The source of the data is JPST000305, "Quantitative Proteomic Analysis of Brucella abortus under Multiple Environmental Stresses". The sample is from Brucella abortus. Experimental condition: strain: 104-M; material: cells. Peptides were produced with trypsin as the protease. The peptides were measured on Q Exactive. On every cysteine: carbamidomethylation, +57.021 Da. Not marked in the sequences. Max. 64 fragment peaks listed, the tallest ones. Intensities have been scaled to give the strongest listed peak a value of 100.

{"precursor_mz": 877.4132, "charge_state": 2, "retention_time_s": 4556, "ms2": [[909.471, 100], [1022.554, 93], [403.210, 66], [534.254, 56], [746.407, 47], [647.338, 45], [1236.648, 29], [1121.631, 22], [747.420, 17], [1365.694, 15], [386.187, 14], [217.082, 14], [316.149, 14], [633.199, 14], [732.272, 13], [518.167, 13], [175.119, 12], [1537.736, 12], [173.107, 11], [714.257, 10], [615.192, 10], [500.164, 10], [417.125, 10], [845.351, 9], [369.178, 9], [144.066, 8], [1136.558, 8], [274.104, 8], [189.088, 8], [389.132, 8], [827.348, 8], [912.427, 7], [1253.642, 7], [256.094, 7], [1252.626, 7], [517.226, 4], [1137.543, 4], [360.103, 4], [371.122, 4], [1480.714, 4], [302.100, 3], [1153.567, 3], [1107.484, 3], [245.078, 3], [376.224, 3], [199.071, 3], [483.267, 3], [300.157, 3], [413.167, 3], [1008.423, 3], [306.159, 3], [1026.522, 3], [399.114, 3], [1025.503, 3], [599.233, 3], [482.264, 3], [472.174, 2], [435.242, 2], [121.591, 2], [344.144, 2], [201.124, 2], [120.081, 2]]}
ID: DTGDEDVLYVLMPMR - 0.99
Modified residues: none
Formula: C75H120N18O26S2
Calculated monoisotopic mass: 1752.8063 Da
Error: +3.2 ppm
Matched intensity: 84%
Backbone bonds with an ion: 13 of 14
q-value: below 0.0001
Organism: Brucella abortus
Observed mass: 1752.812 Da
Fragment assignments: 175.119 = y1; 189.088 = a2; 199.071 = b2-H2O; 217.082 = b2; 245.078 = int. DE; 256.094 = b3-H2O; 274.104 = b3; 302.100 = int. GDE; 306.159 = y2; 344.144 = int. EDV; 360.103 = int. DED; 371.122 = b4-H2O; 376.224 = int. VLY; 386.187 = y3-NH3; 389.132 = b4; 403.210 = y3; 417.125 = int. GDED; 500.164 = b5-H2O; 517.226 = y4-NH3; 518.167 = b5; 534.254 = y4; 615.192 = b6-H2O; 633.199 = b6; 647.338 = y5; 714.257 = b7-H2O; 732.272 = b7; 746.407 = y6; 827.348 = b8-H2O; 845.351 = b8; 909.471 = y7; 1008.423 = b9; 1022.554 = y8; 1107.484 = b10; 1121.631 = y9; 1236.648 = y10; 1365.694 = y11; 1480.714 = y12; 1537.736 = y13